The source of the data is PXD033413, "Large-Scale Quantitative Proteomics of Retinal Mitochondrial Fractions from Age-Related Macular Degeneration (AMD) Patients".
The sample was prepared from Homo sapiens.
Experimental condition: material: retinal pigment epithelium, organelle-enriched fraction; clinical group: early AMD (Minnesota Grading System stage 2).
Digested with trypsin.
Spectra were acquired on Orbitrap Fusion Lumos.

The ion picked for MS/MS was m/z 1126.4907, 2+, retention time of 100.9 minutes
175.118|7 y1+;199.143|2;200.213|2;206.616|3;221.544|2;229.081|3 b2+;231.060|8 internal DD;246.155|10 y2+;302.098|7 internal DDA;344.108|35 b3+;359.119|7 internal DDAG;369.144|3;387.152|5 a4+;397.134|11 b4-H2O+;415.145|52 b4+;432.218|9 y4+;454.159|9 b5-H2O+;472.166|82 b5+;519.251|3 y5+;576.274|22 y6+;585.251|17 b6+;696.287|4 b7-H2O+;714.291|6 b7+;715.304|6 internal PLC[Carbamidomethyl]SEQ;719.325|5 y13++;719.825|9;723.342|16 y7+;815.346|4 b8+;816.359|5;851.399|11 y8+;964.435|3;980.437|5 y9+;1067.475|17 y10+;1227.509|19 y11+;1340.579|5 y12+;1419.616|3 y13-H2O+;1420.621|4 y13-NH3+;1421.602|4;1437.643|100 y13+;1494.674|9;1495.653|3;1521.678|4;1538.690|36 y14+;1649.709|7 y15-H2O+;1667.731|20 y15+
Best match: [Acetyl]-ADDAGLETPLC[Carbamidomethyl]SEQFGSGEAR
Confidence: confident
Mods: acetylation on the N-terminus and carbamidomethylation on C11
Molecular formula: C92H142N26O38S
Monoisotopic mass: 2250.9699 Da
Precursor error: -1.4 ppm
Explained intensity: 92%
Bonds covered: 18 of 20
Order taken from the database: A1-D2, G18-E19